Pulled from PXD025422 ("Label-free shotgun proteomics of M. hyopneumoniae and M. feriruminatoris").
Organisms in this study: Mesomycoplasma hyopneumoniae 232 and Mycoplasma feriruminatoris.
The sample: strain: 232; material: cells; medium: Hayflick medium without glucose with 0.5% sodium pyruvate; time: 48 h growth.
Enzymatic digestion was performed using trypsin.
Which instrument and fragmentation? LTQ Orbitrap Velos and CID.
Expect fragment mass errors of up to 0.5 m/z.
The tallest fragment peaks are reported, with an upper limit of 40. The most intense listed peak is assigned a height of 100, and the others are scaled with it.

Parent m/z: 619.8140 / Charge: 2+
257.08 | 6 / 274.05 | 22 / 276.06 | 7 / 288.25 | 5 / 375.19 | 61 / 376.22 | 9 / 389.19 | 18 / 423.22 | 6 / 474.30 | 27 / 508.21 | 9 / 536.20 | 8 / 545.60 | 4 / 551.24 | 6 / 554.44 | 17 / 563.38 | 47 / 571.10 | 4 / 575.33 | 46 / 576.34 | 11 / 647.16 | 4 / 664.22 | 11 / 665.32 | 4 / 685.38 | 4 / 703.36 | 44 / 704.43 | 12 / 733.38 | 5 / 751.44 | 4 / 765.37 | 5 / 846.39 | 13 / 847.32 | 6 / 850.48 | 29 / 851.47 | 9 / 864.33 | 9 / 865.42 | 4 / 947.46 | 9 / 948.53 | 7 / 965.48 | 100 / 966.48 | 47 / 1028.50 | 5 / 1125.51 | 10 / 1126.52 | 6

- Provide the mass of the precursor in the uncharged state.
  1237.613 Da, calculated as (m/z − 1.00728) × 2.

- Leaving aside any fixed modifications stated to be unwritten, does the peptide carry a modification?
  Yes. The peptide carries the following: carbamidomethylation on C2.

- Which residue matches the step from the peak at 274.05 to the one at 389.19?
  The distance between the peaks is 115.14, which fits the residue mass of aspartate (D), 115.03.

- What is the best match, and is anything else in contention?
  IC(cam)DFQTVSIR (99%)

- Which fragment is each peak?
  375.19	y3
474.30	y4
575.33	y5
703.36	y6
850.48	y7
965.48	y8
1125.51	y9
563.38	y9++
274.05	b2
389.19	b3
536.20	b4
664.22	b5
765.37	b6
864.33	b7
685.38	y6-H2O
947.46	y8-H2O
554.44	y9-H2O++
257.08	b2-NH3
647.16	b5-NH3
846.39	b7-H2O
508.21	a4
376.22	y3 isotope
576.34	y5 isotope
665.32	b5 isotope
704.43	y6 isotope
851.47	y7 isotope
865.42	b7 isotope
966.48	y8 isotope
1126.52	y9 isotope

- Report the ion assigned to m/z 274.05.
  The ion at m/z 274.05 is b2, corresponding to the first 2 residues (IC), charge 1+.

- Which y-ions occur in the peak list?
  y3, y4, y5, y6, y7, y8 and y9.